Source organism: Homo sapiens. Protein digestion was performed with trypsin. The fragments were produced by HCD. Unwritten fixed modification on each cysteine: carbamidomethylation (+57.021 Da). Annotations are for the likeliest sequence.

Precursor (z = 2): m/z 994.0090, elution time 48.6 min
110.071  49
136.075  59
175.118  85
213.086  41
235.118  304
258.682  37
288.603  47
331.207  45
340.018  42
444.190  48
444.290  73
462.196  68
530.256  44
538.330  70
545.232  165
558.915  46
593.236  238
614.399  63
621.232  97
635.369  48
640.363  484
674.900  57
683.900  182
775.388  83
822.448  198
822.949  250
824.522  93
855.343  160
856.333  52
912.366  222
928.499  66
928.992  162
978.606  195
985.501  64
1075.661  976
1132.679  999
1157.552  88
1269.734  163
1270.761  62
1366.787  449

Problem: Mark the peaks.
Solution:
mz,ion
175.118,y1
331.207,y3
444.290,y4
614.399,y6
824.522,y8
978.606,y10
1075.661,y11
538.330,y11++
1132.679,y12
1269.734,y13
635.369,y13++
1366.787,y14
683.900,y14++
822.448,y17++
928.499,y19++
621.232,b6
855.343,b8
912.366,b9
593.236,a6
985.501,p-NH3++
213.086,int. PD
235.118,int. PH
110.071,immonium H
136.075,immonium Y
822.949,y17++ M+1

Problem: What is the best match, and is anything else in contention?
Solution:
1. MPDGGYPHGPPGPLGLLGVR | 0.99